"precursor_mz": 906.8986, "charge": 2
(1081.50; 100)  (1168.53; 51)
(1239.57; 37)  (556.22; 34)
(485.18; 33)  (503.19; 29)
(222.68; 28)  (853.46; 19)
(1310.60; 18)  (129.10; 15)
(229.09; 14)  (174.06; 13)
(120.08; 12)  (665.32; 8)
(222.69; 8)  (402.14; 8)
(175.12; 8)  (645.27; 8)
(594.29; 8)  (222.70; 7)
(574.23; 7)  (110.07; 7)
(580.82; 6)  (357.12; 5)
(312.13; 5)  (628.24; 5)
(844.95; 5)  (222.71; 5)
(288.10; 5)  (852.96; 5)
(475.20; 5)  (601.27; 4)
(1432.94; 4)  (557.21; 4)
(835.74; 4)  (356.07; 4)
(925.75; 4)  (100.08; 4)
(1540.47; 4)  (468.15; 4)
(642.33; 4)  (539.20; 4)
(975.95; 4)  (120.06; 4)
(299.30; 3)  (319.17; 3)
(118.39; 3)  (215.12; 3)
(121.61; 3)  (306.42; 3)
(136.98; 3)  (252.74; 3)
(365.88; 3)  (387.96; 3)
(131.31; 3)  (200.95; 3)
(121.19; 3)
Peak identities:
y11: 1081.50
y12: 1168.53
y13: 1239.57
b5-H2O: 556.22
b4-H2O: 485.18
b4: 503.19
y14: 1310.60
internal NN: 229.09
b1: 174.06
y7: 665.32
b3: 402.14
y1: 175.12
b6: 645.27
y6: 594.29
b5: 574.23
b6-NH3: 628.24
b2: 288.10
a4: 475.20
y3: 319.17
y2-NH3: 215.12
Possible identities:
#1 [Acetyl]-MNNTAASPMSTATSSSGR (0.99)
Calculated monoisotopic mass: 1811.7778 Da
Precursor error: +2.7 ppm
Share of listed intensity explained: 65%
Source protein: Transcription initiation protein SPT3 homolog (SUPT3H, O75486)
Residues: 1-18
Taxon: Homo sapiens

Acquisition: Sample: Homo sapiens. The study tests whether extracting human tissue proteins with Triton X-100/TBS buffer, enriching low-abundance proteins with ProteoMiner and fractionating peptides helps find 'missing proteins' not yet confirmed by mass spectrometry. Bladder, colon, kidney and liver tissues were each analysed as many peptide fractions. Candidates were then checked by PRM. The sample: material: kidney tissue; method: LC-MS/MS, Q Exactive HF. Digestion protease: trypsin. Frag. method: HCD.